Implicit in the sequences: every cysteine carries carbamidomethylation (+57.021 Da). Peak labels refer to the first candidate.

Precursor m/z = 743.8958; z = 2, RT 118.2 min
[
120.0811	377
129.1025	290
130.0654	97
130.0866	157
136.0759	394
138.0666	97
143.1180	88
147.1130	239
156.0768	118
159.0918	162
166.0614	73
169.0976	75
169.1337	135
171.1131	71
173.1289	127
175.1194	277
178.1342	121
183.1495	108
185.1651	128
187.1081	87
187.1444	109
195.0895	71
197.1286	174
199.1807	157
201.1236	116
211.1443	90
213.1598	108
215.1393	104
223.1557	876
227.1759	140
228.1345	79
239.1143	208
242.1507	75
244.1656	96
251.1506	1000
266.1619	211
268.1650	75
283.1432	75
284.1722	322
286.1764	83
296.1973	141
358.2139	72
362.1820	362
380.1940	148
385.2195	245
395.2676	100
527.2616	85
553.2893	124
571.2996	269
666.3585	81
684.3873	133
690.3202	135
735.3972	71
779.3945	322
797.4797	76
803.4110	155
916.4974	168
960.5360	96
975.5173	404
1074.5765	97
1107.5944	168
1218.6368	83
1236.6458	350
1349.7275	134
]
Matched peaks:
ion	m/z
b2	251.15
a2	223.16
imm. Y	136.08
imm. F	120.08
b3-H2O	362.18
y9	1236.65
y2	284.17
y1-H2O	129.10
y4	571.30
y3	385.22
y1	147.11
y2-H2O	266.16
internal TH	239.11
b7	916.50
y8	1107.59
imm. W	159.09
y1-NH3	130.09
internal LL-CO	199.18
b6	803.41
b3	380.19
internal LL	227.18
b5	690.32
y10	1349.73
y5	684.39
y4-H2O	553.29
y7	960.54
b4	527.26
y9-H2O	1218.64
y10-H2O++	666.36
Best candidate: HLEFYLLWTHK [99%]
Modifications: none; Elemental formula: C74H103N17O16; Calculated monoisotopic mass: 1485.7769 Da; Error: +0.1 ppm; Intensity explained: 64%; Protein: Periodic tryptophan protein 2 homolog (PWP2, Q15269); Neutral mass: 1485.777 Da; Order not shown by the fragments: none

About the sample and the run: The biological source of the sample is Homo sapiens. Sample details: run type: fraction series; strain: HEK293; material: cells; dose: 250 µg peptide; fraction: 06. Enzymatic digestion was performed using trypsin. Precursor fragmentation: HCD.